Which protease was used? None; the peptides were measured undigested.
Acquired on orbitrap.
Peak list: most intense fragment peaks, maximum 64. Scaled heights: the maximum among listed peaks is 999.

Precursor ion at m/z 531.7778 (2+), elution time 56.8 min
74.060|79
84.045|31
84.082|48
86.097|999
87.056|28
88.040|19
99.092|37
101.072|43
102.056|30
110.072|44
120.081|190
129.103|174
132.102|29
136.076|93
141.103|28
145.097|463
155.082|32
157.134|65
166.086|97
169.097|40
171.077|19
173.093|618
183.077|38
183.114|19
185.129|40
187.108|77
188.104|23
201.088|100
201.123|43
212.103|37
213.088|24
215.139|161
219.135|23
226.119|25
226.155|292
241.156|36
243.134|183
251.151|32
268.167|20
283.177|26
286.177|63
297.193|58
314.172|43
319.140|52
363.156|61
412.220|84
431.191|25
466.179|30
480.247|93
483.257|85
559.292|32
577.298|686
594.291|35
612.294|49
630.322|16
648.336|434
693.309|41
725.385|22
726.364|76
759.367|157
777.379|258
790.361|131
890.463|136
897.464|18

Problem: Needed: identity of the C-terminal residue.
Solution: F = phenylalanine.

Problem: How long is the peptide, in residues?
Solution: 10 residues.

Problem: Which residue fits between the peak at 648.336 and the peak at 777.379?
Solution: They sit 129.043 apart, and that matches glutamate (E) (residue mass 129.043).

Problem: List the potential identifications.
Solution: TAIEAPKGEF
Reliability: very strong, 99%
Other possibilities: none close

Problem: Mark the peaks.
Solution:
74.060,a1
84.045,immonium E-H2O
84.082,immonium K-NH3
86.097,immonium L/I
102.056,immonium E
120.081,immonium F
141.103,internal-AP-CO
145.097,a2
155.082,b2-H2O
157.134,internal-AI-CO
166.086,y1
169.097,internal-AP
173.093,b2
183.077,internal-EA-H2O
185.129,internal-AI
201.088,internal-EA
215.139,internal-IE-CO
226.155,internal-PK
243.134,internal-IE
268.167,b3-H2O
283.177,internal-PKG
286.177,b3
297.193,internal-APK
314.172,internal-AIE
412.220,internal-PKGE
480.247,y4
559.292,y5-H2O
577.298,y5
630.322,y6-H2O
648.336,y6
759.367,y7-H2O
777.379,y7
890.463,y8
897.464,b9

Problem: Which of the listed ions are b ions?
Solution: b2, b3 and b9.

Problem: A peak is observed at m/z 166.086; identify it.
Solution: The ion observed at m/z 166.086 is y1. It represents the last residue (F), charge 1+.